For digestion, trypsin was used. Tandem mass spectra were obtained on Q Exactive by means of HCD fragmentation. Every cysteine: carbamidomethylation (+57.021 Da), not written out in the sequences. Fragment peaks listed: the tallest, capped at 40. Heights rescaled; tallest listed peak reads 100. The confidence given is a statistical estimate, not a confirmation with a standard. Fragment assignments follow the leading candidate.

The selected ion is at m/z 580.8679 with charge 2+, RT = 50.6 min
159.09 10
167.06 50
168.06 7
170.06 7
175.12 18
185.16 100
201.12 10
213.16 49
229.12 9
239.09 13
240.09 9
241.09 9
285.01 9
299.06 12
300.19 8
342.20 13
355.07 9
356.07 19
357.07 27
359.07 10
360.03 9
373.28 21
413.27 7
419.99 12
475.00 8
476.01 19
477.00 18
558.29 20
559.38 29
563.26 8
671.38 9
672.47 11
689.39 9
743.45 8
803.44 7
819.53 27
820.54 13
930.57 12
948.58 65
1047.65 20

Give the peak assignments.
185.16 is a2, 201.12 is int(IS), 213.16 is b2, 229.12 is int(VE), 300.19 is int(ISV), 342.20 is b3, 373.28 is y3, 413.27 is int(ISVL), 559.38 is y5, 671.38 is b6-H2O, 689.39 is b6, 930.57 is y8-H2O, 948.58 is y8, 1047.65 is y9

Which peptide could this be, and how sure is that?
IVEFISVLLK (prob. 99%)

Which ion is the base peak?
The signal at m/z 185.16 is annotated a2: the first 2 residues (IV), charge 1+, minus CO.